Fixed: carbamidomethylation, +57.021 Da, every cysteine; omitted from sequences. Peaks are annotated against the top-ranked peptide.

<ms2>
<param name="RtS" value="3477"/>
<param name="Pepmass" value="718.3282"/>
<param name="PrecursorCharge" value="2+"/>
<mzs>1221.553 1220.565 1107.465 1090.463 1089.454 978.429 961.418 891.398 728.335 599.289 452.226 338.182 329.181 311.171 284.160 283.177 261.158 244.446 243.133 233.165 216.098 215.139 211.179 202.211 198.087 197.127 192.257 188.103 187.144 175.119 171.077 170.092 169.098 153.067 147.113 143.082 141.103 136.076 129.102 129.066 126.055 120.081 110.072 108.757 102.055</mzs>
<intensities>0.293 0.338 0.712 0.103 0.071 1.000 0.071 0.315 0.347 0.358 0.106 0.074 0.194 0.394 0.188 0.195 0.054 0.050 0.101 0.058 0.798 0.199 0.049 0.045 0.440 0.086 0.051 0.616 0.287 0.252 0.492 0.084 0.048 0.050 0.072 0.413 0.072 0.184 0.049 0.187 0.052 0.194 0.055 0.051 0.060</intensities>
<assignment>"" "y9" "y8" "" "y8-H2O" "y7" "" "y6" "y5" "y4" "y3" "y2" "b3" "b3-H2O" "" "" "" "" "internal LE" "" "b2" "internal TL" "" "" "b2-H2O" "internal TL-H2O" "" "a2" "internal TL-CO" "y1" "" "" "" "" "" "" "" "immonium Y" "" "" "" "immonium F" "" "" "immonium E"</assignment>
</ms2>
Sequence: NTLESYEFNYR (99%)
PTMs: none | Elemental formula: C64H90N16O22 | Error: +0.2 ppm | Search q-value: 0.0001 | Neutral mass: 1434.642 Da | Residues the ladder does not order: N1-T2

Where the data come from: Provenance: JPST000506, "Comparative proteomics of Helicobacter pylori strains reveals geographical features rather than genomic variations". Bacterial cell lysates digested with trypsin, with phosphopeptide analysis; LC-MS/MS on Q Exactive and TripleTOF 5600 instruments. Sample details: organism: Helicobacter pylori. The digestion used trypsin.